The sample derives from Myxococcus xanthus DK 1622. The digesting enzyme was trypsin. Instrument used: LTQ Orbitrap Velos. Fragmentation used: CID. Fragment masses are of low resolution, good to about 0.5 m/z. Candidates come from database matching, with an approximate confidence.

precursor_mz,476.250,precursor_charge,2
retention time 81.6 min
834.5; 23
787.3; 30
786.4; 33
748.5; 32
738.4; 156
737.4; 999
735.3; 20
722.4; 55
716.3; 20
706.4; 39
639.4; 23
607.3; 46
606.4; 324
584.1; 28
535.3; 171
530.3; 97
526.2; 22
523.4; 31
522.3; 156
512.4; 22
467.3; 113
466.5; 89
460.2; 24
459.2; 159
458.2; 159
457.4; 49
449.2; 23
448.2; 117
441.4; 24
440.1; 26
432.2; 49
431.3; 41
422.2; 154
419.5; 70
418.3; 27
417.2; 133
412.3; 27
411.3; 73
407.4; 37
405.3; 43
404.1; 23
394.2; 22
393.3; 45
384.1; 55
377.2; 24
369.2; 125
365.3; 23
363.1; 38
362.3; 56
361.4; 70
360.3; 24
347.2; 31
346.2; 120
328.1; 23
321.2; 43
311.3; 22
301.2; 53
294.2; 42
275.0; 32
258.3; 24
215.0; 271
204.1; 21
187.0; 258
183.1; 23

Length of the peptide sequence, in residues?
9 residues in total.

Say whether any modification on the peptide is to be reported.
Negative.

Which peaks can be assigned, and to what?
187.0 -> a2 or y2-NH3 | 204.1 -> y2 | 215.0 -> b2 | 328.1 -> b3-H2O | 346.2 -> b3 | 369.2 -> y7++ | 417.2 -> b4 | 418.3 -> b4 isotope | 422.2 -> y4 | 467.3 -> prec-H2O++ | 530.3 -> b5 | 535.3 -> y5 | 606.4 -> y6 | 607.3 -> y6 isotope | 737.4 -> y7 | 738.4 -> y7 isotope | 748.5 -> b7

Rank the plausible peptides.
DVMAIFAGK (99%)

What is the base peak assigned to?
What appears at m/z 737.4 is y7, namely the last 7 residues (MAIFAGK), charge 1+.

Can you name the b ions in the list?
b2, b3, b4, b5 and b7.

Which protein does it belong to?
fructose-bisphosphate aldolase (MXAN_3743, Q1D5Z8), residues 315 to 323.

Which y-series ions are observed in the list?
y2, y4, y5, y6 and y7.